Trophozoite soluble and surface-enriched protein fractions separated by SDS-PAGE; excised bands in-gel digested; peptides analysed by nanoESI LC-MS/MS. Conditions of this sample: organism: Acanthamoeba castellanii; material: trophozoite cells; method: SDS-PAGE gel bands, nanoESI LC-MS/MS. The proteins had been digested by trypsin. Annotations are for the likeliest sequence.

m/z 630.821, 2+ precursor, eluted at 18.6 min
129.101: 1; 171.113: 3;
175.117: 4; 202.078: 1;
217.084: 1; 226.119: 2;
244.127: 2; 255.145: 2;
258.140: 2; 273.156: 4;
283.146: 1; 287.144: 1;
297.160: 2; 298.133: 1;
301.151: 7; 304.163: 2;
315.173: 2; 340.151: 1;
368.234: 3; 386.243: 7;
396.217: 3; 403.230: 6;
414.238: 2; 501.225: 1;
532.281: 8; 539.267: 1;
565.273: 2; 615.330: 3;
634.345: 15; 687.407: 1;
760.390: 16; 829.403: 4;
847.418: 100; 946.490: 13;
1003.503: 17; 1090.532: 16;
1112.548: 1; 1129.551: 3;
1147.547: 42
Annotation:
- y1, 175.117
- y2, 304.163
- y3, 403.230
- y4, 532.281
- y6, 760.390
- y7, 847.418
- y8, 946.490
- y9, 1003.503
- y10, 1090.532
- y11, 1147.547
- b2, 171.113
- b3, 258.140
- b5, 414.238
- y7-H2O, 829.403
- y11-H2O, 1129.551
- y11-H2O++, 565.273
- b4-H2O, 297.160
- b5-H2O, 396.217
- a5, 386.243
- int. SE, 217.084
- int. SGV-H2O, 226.119
- int. SGV, 244.127
- int. GSGV, 301.151
Suggested sequence: IGSGVSEVEVER
Conf.: near certain, 99%
Modified residues: none
Intensity explained: 86%
Residues the ladder does not order: E7-V8